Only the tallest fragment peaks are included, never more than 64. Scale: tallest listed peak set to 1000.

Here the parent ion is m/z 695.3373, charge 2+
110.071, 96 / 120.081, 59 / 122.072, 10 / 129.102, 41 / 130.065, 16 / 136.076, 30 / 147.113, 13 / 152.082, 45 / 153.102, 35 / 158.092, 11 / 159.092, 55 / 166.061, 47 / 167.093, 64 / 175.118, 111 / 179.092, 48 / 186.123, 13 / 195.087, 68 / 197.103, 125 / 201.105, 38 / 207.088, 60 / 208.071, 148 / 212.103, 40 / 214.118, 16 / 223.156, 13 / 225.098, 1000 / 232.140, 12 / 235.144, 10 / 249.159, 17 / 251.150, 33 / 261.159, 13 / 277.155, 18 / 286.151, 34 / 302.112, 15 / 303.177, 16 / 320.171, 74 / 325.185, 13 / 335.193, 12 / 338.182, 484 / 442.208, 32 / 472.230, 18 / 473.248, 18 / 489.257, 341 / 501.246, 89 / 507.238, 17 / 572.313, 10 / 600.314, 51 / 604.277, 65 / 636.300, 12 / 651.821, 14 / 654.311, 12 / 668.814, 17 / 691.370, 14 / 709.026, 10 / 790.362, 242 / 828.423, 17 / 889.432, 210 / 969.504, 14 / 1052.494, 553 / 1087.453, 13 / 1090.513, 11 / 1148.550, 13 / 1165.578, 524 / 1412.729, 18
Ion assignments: y1 (175.118); y2 (303.177); y3 (489.257); y4 (604.277); y5 (790.362); y6 (889.432); y7 (1052.494); y8 (1165.578); y9++ (651.821); b2 (225.098); b3 (338.182); b4 (501.246); b5 (600.314); y1-NH3 (158.092); y2-NH3 (286.151); y3-NH3 (472.230); y8-NH3 (1148.550); b2-H2O (207.088); b3-H2O (320.171); b7-H2O++ (442.208); a2 (197.103); a4 (473.248); internal HL-CO (223.156); internal LY-CO (249.159); internal HL (251.150); internal LY (277.155); internal WD (302.112); Imm-H (110.071); Imm-Y (136.076); Imm-W (159.092)
Ranked matches:
#1 SHLYVWDWQR (secure, 99%)
Mods: none | Molecular formula: C66H88N18O16 | Matched intensity: 82% | Cleavages seen: 9 of 9 | Source protein: Methanethiol oxidase (SELENBP1, Q13228) | Precursor neutral mass: 1388.660 Da

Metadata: Derived from Homo sapiens. The fragmentation method was HCD.